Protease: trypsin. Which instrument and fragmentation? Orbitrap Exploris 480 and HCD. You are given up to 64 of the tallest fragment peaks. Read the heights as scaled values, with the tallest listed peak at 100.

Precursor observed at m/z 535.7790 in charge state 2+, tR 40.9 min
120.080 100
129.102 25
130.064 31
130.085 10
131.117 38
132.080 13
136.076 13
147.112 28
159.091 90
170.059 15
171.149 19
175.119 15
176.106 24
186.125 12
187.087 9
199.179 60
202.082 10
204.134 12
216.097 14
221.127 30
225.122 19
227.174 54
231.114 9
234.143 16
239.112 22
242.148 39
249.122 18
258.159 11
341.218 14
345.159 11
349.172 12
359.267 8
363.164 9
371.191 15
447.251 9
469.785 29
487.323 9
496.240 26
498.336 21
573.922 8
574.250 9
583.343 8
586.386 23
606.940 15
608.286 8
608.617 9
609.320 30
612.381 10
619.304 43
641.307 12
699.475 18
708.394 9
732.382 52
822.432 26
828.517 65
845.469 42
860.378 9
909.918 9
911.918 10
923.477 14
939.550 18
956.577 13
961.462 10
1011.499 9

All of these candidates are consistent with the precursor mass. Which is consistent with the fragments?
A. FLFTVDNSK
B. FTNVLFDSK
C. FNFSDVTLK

B. b and y ions with a match: 3 for A, 10 for B and 2 for C.

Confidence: 99%
Annotated peaks:
| m/z | ion |
|---|---|
| 120.080 | imm F |
| 129.102 | y1-H2O |
| 130.085 | y1-NH3 |
| 147.112 | y1 |
| 221.127 | a2 |
| 231.114 | b2-H2O |
| 234.143 | y2 |
| 249.122 | b2 |
| 349.172 | y3 |
| 363.164 | b3 |
| 496.240 | y4 |
| 609.320 | y5 |
| 708.394 | y6 |
| 822.432 | y7 |
| 923.477 | y8 |